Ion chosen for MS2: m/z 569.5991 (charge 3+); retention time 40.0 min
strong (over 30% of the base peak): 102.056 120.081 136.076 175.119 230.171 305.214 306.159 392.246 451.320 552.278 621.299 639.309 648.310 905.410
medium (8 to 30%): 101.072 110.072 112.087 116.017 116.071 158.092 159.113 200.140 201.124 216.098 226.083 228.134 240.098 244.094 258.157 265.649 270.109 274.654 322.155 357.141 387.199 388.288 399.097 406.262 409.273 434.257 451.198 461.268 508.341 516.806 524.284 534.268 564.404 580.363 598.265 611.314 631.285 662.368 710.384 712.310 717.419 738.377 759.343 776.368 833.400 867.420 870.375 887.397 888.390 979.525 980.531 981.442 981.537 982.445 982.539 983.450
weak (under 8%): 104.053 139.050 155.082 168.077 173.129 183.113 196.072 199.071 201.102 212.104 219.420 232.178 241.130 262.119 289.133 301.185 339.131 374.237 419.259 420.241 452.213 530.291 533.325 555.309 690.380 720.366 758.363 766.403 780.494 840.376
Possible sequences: {"[TMTpro]-SC[Carbamidomethyl]SVEQNFEM[Oxidation]R": "99%"}
Formula: C63[13C]7H112N18[15N]2O25S2
Precursor error: +1.8 ppm
Intensity explained: 44%
Backbone bonds with an ion: 10 of 10
Precursor neutral mass: 1705.775 Da
What each peak is: 175.119 [y1] | 322.155 [y2] | 451.198 [y3] | 598.265 [y4] | 712.310 [y5] | 840.376 [y6] | 392.246 [b1] | 552.278 [b2] | 639.309 [b3] | 738.377 [b4] | 867.420 [b5] | 158.092 [y1-NH3] | 258.157 [y2-CH4SO] | 387.199 [y3-CH4SO] | 648.310 [y5-CH4SO] | 776.368 [y6-CH4SO] | 905.410 [y7-CH4SO] | 534.268 [b2-H2O] | 621.299 [b3-H2O] | 720.366 [b4-H2O] | 524.284 [a2] | 611.314 [a3] | 710.384 [a4] | 101.072 [imm Q] | 102.056 [imm E] | 104.053 [imm M] | 112.087 [imm R-NH3] | 120.081 [imm F] | 305.214 [cleaved tag]

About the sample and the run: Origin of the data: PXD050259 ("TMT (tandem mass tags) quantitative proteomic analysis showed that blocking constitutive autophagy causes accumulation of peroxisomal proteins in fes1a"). Sample source (organism): Arabidopsis thaliana. The protein sample was treated with trypsin for digestion. The measurements used Q Exactive HF as the mass spectrometer and HCD for fragmentation.